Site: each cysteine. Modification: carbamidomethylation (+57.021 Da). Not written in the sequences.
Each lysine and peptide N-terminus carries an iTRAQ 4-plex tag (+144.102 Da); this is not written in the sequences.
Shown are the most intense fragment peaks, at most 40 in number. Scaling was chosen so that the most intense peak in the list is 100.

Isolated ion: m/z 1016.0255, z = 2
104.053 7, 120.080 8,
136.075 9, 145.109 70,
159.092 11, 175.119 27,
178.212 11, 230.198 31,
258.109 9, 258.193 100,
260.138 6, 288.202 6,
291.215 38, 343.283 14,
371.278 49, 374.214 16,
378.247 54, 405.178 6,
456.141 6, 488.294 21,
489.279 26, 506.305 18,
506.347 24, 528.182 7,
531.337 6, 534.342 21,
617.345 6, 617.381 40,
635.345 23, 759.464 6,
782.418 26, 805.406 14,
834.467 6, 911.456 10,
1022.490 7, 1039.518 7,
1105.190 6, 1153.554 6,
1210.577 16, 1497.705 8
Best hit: LIYTWGNQEFEQSK [0.99]
Elemental formula: C88[13C]6H139N21[15N]2O27
Calculated mass: 2030.0353 Da
Bonds covered: 12 of 13
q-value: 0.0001
From protein: Cytochrome b-c1 complex subunit 8 (Uqcrq, Q9CQ69)
Position in protein: 58-71
Species: Mus musculus
Termini: one end was not made by the enzyme
Residues whose order the peaks leave open: T4-W5
Matched peaks: 120.080: imm. F | 136.075: imm. Y | 145.109: whole tag | 159.092: imm. W | 230.198: a(1) | 258.109: internal QE | 258.193: b(1) | 291.215: y(1) | 343.283: a(2) | 371.278: b(2) | 378.247: y(2) | 405.178: internal QEF | 488.294: y(3)-H2O | 489.279: y(3)-NH3 | 506.305: y(3) | 506.347: a(3) | 534.342: b(3) | 617.345: y(4)-H2O | 617.381: b(4)-H2O | 635.345: y(4) | 782.418: y(5) | 911.456: y(6) | 1022.490: y(7)-NH3 | 1039.518: y(7) | 1153.554: y(8) | 1210.577: y(9) | 1497.705: y(11)

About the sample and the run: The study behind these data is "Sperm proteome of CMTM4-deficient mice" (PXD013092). Material from Mus musculus was analysed. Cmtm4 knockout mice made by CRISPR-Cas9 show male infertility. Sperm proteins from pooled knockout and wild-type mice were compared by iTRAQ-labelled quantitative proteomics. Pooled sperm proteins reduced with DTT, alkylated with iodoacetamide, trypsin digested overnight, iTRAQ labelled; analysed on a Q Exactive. Sample conditions: material: sperm; itraq mix: Cmtm4 knockout and wild type. The protease used was trypsin. The mass spectrometer used for acquisition was Q Exactive.